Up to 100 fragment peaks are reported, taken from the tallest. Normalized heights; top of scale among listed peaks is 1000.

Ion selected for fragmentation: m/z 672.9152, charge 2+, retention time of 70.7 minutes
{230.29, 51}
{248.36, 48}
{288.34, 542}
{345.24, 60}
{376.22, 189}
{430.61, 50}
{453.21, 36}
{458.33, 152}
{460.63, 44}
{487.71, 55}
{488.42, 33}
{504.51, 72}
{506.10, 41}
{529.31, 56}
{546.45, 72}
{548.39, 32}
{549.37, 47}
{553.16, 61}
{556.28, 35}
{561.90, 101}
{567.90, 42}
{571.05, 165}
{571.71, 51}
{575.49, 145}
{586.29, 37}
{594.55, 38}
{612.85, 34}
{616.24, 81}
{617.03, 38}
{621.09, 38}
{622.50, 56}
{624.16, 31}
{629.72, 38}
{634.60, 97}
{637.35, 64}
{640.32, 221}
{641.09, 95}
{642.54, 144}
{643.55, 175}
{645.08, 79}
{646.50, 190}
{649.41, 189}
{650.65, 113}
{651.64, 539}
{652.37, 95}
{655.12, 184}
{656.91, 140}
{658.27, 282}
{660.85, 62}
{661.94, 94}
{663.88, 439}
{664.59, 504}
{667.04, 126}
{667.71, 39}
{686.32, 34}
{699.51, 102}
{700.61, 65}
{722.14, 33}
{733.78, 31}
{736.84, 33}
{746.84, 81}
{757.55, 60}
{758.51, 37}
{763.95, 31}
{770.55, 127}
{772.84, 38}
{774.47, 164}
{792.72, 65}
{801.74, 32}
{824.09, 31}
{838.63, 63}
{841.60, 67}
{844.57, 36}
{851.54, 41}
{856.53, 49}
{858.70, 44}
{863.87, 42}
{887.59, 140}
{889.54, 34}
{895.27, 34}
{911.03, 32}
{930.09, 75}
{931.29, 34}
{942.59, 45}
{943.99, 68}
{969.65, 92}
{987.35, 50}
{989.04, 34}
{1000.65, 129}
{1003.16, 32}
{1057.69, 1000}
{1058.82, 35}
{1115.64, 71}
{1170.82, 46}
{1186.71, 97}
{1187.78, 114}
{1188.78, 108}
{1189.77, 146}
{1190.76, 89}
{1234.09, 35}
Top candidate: (tmt)-DLIQAAQK(tmt) [almost certain, 99%]
PTMs: a TMT 6/10/11-plex tag on the N-terminus and a TMT 6/10/11-plex tag on K8
Molecular formula: C54[13C]8H107N13[15N]2O17
Calculated mass: 1343.8178 Da
Precursor mass error: -1.5 ppm
Bond coverage: 7 of 7
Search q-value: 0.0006
Protein match: Putative Polycomb group protein ASXL2 (ASXL2, Q76L83)
Protein positions: 1264-1271
Protein's organism: Homo sapiens
Precursor neutral mass: 1343.816 Da
Residues whose order the peaks leave open: none
Ions assigned: b1+ 345.24; y1+ 376.22; b2+ 458.33; y2+ 504.51; y3+ 575.49; y4+ 646.50; parent-H2O++ 663.88; b4+ 699.51; y5-NH3+ 757.55; y5-NH3+ isotope 758.51; b5+ 770.55; y5+ 774.47; b6+ 841.60; y6+ 887.59; b7+ 969.65; y7+ 1000.65

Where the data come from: This sample is of Homo sapiens origin. The sample was digested using trypsin. How were the spectra acquired? On Orbitrap Fusion Lumos, using CID. Fragment tolerance: 0.5 m/z.